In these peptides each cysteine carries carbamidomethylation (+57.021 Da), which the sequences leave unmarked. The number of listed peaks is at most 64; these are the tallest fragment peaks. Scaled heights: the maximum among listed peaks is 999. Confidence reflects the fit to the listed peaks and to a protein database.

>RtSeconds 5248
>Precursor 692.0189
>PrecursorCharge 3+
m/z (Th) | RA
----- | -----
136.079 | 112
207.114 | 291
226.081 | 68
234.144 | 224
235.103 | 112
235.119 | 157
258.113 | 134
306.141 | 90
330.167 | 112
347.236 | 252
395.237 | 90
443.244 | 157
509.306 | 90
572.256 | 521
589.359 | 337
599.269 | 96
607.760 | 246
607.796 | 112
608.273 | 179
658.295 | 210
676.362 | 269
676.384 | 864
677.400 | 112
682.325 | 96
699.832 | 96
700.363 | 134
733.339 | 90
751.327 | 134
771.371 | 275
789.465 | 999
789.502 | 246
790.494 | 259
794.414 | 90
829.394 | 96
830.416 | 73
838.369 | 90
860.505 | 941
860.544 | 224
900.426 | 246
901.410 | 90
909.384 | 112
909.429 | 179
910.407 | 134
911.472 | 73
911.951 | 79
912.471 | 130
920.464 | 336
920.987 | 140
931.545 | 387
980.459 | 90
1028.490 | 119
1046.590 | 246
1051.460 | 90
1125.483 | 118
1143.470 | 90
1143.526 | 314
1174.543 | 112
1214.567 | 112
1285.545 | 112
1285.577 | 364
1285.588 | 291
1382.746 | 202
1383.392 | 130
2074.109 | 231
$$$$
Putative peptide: AYASAHGIEQDAAISEIISK (confidence 0.99)
PTMs: none; Elemental formula: C90H144N24O32; Monoisotopic mass: 2073.0378 Da; Bond coverage: 13 of 19; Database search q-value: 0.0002; Organism: Fasciola hepatica; Observed mass: 2073.035 Da
Peak identities: imm(Y) (136.08); a2+ (207.11); y2+ (234.14); b3+ (306.14); internal ISE (330.17); y3+ (347.24); y7++ (395.24); b11++ (572.26); y5+ (589.36); b12-NH3++ (599.27); b7+ (658.30); y6+ (676.38); b14++ (699.83); y13-NH3++ (700.36); b8+ (771.37); y7+ (789.47); y8+ (860.51); b9+ (900.43); y18-H2O++ (911.47); b18-H2O++ (911.95); y18++ (920.46); y9+ (931.55); b10+ (1028.49); y10+ (1046.59); b11-H2O+ (1125.48); b11+ (1143.53); b12+ (1214.57); b13+ (1285.58)

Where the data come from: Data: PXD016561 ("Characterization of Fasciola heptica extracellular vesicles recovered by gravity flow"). The material is from Fasciola hepatica. Sample details: material: extracellular vesicles from excretory-secretory products; time: adult stage, 5 h culture; extract: gravity flow dialysis isolation. Protein digestion was performed with trypsin.